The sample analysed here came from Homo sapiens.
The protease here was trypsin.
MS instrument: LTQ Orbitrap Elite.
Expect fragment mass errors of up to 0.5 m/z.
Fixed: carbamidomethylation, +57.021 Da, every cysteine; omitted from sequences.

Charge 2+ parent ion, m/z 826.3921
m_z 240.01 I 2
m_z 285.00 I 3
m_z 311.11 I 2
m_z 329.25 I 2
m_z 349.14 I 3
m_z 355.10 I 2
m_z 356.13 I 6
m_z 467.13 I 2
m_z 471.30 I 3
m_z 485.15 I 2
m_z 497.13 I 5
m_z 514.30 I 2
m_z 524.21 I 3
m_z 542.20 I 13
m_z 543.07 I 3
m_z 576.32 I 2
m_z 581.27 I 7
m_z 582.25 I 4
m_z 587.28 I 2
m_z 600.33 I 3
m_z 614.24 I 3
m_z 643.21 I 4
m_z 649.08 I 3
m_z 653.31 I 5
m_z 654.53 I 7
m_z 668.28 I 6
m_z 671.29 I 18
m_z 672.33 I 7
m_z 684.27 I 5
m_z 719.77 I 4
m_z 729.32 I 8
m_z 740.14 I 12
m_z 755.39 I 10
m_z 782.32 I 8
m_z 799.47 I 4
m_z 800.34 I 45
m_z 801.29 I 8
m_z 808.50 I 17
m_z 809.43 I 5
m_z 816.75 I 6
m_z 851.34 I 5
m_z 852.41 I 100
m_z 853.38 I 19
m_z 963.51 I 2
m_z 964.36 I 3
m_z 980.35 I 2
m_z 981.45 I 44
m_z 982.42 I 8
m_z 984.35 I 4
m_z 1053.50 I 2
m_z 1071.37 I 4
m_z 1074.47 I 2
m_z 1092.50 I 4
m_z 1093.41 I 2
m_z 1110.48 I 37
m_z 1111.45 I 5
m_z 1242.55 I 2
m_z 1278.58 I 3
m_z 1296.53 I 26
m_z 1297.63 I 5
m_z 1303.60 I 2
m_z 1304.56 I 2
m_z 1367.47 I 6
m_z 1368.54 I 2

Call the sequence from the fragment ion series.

For the precursor at m/z 826.3921 in charge state 2+, the neutral mass is 1650.770 Da.

y series from the C-terminal end, starting value H2O + H+ (19.018):
y? 581.27: +562.25 = an unresolved gap
y? 668.28: +87.01 = S
y? 755.39: +87.11 = S
y? 852.41: +97.02 = P
y? 981.45: +129.04 = E
y? 1110.48: +129.03 = E
y? 1296.53: +186.05 = W
Subtract the last y ion from the whole peptide (MH+): 355.25 = an unresolved gap

b series, N-terminal residue first, counted from a proton (1.007):
b? 285.00: +283.99 = a mass that would fit F + H, or H + M(+15.99), or K/Q + R
b? 356.13: +71.13 = A
b? 542.20: +186.07 = W
b? 671.29: +129.09 = E
b? 800.34: +129.05 = E
b? 984.35: +184.01 = a mass that would fit A + L/I, or P + S
b? 1071.37: +87.02 = S
b? 1242.55: +171.18 = a mass that would fit G + N
Last b ion to whole peptide (MH+, less water): 391.22 = an unresolved gap

Reading, N- to C-terminus: <283.99>AWEEPSS<171.18><391.22> (unresolved stretches are given as masses).

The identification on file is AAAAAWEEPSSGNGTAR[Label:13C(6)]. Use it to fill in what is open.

283.99 = AAAA (calculated 284.148)
171.18 = GN (calculated 171.064)
391.22 = GTAR[Label:13C(6)] (calculated 391.227)
Total: 1650.769 Da calculated, 1650.770 Da from the precursor.

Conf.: 99%
Fragment ions:
| m/z | ion |
|---|---|
| 285.00 | b4 |
| 356.13 | b5 |
| 514.30 | a6 |
| 542.20 | b6 |
| 543.07 | b6 isotope |
| 581.27 | y6 |
| 643.21 | a7 |
| 653.31 | b7-H2O |
| 668.28 | y7 |
| 671.29 | b7 |
| 672.33 | b7 isotope |
| 684.27 | y13++ |
| 719.77 | y14++ |
| 755.39 | y8 |
| 782.32 | b8-H2O |
| 800.34 | b8 |
| 801.29 | b8 isotope |
| 852.41 | y9 |
| 853.38 | y9 isotope |
| 963.51 | y10-H2O |
| 964.36 | y10-NH3 |
| 981.45 | y10 |
| 982.42 | y10 isotope |
| 984.35 | b10 |
| 1053.50 | b11-H2O |
| 1071.37 | b11 |
| 1092.50 | y11-H2O |
| 1110.48 | y11 |
| 1111.45 | y11 isotope |
| 1242.55 | b13 |
| 1278.58 | y12-H2O |
| 1296.53 | y12 |
| 1297.63 | y12 isotope |